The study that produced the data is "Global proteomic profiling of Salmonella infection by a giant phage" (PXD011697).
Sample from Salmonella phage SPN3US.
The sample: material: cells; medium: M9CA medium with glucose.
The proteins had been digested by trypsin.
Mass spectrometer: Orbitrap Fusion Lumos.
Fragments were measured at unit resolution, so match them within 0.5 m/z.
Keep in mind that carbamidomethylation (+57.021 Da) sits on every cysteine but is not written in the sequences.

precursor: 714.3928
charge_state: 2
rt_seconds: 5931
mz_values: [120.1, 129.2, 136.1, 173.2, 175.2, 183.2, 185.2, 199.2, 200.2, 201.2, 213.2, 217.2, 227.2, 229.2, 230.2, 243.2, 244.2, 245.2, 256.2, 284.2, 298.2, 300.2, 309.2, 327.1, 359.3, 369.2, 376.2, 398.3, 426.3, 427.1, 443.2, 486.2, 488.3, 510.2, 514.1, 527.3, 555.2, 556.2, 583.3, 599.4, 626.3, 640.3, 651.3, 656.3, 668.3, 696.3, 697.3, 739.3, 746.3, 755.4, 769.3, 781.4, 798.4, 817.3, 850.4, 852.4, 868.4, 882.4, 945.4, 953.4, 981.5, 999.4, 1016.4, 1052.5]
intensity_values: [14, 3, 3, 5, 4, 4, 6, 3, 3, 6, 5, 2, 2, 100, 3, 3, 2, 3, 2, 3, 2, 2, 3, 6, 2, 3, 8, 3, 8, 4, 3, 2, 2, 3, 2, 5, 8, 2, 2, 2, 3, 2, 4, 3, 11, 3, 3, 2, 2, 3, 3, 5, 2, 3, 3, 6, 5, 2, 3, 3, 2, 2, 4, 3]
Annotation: y2+ +PL 229.2, y3+ +F 376.2, b2+ +VT 201.2, b3+ +P 298.2, b5+ +DN 527.3, b6+ +V 626.3, b7+ +E 755.4, b8+ +L 868.4, b9+ +I 981.5, b2-H2O+ 183.2, b5-NH3+ 510.2, b8-H2O+ 850.4, a2+ 173.2, imm F 120.1
Peptide call: VTPDNVELIAFPL, 99%
Modifications: none; Chemical formula: C67H106N14O20; Error: +0.2 ppm; Share of listed intensity explained: 49%; Cleavages seen: 9 of 12; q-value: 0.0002